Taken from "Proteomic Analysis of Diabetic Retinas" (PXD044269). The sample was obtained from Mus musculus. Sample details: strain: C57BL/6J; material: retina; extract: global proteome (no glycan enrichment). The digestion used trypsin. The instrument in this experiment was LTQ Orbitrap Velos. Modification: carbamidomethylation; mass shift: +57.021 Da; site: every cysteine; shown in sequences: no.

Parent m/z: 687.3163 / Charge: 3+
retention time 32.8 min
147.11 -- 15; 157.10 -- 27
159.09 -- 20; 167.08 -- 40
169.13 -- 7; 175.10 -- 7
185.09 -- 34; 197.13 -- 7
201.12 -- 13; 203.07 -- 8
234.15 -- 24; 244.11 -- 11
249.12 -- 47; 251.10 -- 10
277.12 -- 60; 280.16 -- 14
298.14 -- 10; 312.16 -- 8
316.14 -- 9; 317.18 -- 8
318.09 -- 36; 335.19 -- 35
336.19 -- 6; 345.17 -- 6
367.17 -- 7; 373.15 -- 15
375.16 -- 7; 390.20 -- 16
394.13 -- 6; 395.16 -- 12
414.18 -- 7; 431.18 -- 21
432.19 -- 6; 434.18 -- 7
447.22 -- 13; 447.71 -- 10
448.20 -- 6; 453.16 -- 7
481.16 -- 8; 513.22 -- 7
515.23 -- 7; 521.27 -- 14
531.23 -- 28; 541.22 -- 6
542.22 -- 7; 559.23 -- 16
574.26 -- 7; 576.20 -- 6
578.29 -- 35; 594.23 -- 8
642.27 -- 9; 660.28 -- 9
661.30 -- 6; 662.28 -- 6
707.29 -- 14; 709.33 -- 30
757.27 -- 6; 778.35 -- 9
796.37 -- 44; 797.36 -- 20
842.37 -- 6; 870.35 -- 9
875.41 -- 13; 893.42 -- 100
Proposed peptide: FELSDDYPSLPSMGWTSK
ID confidence: 0.99
Other possibilities: n/a
Modified residues: none
Monoisotopic mass: 2058.9245 Da
Mass error: +1.3 ppm
Backbone bonds with an ion: 12 of 17
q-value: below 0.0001
Source protein: Beta-crystallin A2 (Cryba2, Q9JJV1)
Position in protein: 121-138
Protein's organism: Mus musculus
Order not shown by the fragments: F1-E2, S4-D6, P8-L10
Fragment ions:
mz,ion
147.11,y1
234.15,y2
335.19,y3
521.27,y4
578.29,y5
709.33,y6
796.37,y7
893.42,y8
447.22,y8^2
277.12,b2
390.20,b3
707.29,b6
870.35,b7
317.18,y3-H2O
159.09,y3-H2O^2
778.35,y7-H2O
875.41,y8-H2O
249.12,a2
201.12,int. LS
203.07,int. SD
244.11,int. GW
318.09,int. SDD
373.15,int. PSMG
431.18,int. LSDD
432.19,int. GWTS
481.16,int. SDDY
559.23,int. PSMGW
660.28,int. PSMGWT